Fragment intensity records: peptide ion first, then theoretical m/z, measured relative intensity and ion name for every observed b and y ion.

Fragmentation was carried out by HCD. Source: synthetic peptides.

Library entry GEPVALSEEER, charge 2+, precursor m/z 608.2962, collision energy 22
187.071 (I=4) "b2"
284.124 (I=3) "b3"
383.193 (I=3) "b4"
454.230 (I=5) "b5"
515.264 (I=100) "y9^2+"
562.247 (I=2) "y4"
567.314 (I=6) "b6"
649.279 (I=12) "y5"
654.346 (I=1) "b7"
762.363 (I=9) "y6"
833.400 (I=12) "y7"
932.468 (I=2) "y8"
1029.521 (I=9) "y9"

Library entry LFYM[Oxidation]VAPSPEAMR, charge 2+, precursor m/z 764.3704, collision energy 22
175.119 (I=2) "y1"
261.160 (I=7) "b2"
377.197 (I=2) "y3"
424.223 (I=5) "b3"
552.762 (I=3) "y10^2+"
571.258 (I=12) "b4"
603.292 (I=6) "y5"
634.294 (I=36) "y11^2+"
670.327 (I=23) "b5"
690.324 (I=3) "y6"
707.828 (I=3) "y12^2+"
741.364 (I=40) "b6"
787.377 (I=100) "y7"
838.417 (I=1) "b7"
858.414 (I=55) "y8"
925.449 (I=3) "b8"
957.482 (I=19) "y9"
1104.518 (I=10) "y10"
1267.581 (I=4) "y11"

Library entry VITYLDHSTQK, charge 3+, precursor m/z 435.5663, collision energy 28
147.113 (I=13) "y1"
213.160 (I=20) "b2"
275.171 (I=3) "y2"
300.659 (I=3) "y5^2+"
314.207 (I=2) "b3"
358.172 (I=4) "y6^2+"
376.219 (I=7) "y3"
414.714 (I=25) "y7^2+"
463.251 (I=14) "y4"
496.246 (I=38) "y8^2+"
546.770 (I=100) "y9^2+"
600.310 (I=26) "y5"
603.312 (I=19) "y10^2+"
715.337 (I=44) "y6"
828.421 (I=70) "y7"
991.484 (I=16) "y8"
1092.532 (I=5) "y9"

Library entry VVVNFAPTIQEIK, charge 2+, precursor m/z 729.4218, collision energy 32
147.113 (I=4) "y1"
199.144 (I=67) "b2"
260.197 (I=4) "y2"
298.213 (I=9) "b3"
389.239 (I=4) "y3"
412.255 (I=7) "b4"
414.745 (I=8) "y7^2+"
450.263 (I=1) "y8^2+"
517.298 (I=14) "y4"
559.324 (I=5) "b5"
630.382 (I=7) "y5"
731.430 (I=4) "y6"
828.483 (I=100) "y7"
899.520 (I=47) "y8"
1046.588 (I=25) "y9"
1160.631 (I=27) "y10"
1259.699 (I=16) "y11"

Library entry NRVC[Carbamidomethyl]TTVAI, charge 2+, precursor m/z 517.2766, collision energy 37
132.102 (I=81) "y1"
203.139 (I=69) "y2"
265.629 (I=6) "b4^2+"
271.151 (I=14) "b2"
316.153 (I=2) "b5^2+"
366.677 (I=3) "b6^2+"
370.220 (I=15) "b3"
530.250 (I=20) "b4"
631.298 (I=16) "b5"
732.346 (I=100) "b6"
831.414 (I=67) "b7"
902.451 (I=32) "b8"

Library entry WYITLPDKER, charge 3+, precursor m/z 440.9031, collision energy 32
175.119 (I=12) "y1"
304.162 (I=5) "y2"
322.672 (I=48) "y5^2+"
350.150 (I=6) "b2"
379.214 (I=10) "y6^2+"
429.738 (I=7) "y7^2+"
432.257 (I=31) "y3"
486.280 (I=8) "y8^2+"
547.283 (I=23) "y4"
567.811 (I=6) "y9^2+"
644.336 (I=100) "y5"
757.420 (I=13) "y6"
858.468 (I=37) "y7"
971.552 (I=2) "y8"

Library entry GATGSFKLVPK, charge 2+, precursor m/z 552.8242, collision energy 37
129.066 (I=11) "b2"
147.113 (I=21) "y1"
230.114 (I=5) "b3"
244.166 (I=100) "y2"
287.135 (I=1) "b4"
343.234 (I=6) "y3"
374.167 (I=2) "b5"
409.760 (I=3) "y7^2+"
438.271 (I=5) "y8^2+"
456.318 (I=3) "y4"
488.795 (I=7) "y9^2+"
584.413 (I=3) "y5"
649.330 (I=3) "b7"
762.414 (I=10) "b8"
818.513 (I=2) "y7"
861.483 (I=5) "b9"
875.535 (I=3) "y8"
976.583 (I=2) "y9"

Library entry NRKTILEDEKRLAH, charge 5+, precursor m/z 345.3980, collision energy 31
156.077 (I=100) "y1"
227.114 (I=12) "y2"
248.653 (I=15) "y4^2+"
250.651 (I=8) "b4^2+"
251.817 (I=5) "y6^3+"
271.151 (I=15) "b2"
307.193 (I=6) "b5^2+"
312.701 (I=15) "y5^2+"
340.198 (I=5) "y3"
377.222 (I=14) "y6^2+"
399.246 (I=19) "b3"
434.735 (I=17) "y7^2+"
496.299 (I=9) "y4"
499.257 (I=15) "y8^2+"
500.294 (I=14) "b4"
555.799 (I=8) "y9^2+"
613.378 (I=10) "b5"
624.394 (I=11) "y5"
753.437 (I=6) "y6"
868.464 (I=6) "y7"

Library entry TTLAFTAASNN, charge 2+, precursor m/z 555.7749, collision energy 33
133.061 (I=100) "y1"
203.103 (I=32) "b2"
247.104 (I=42) "y2"
316.187 (I=24) "b3"
334.136 (I=34) "y3"
387.224 (I=25) "b4"
405.173 (I=13) "y4"
476.210 (I=9) "y5"
534.292 (I=7) "b5"
577.258 (I=10) "y6"
706.377 (I=7) "b7"

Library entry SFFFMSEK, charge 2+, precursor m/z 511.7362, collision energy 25
147.113 (I=1) "y1"
235.108 (I=30) "b2"
276.155 (I=1) "y2"
363.187 (I=6) "y3"
382.176 (I=5) "b3"
394.686 (I=9) "y6^2+"
468.220 (I=3) "y7^2+"
494.228 (I=11) "y4"
641.296 (I=31) "y5"
788.365 (I=100) "y6"
935.433 (I=2) "y7"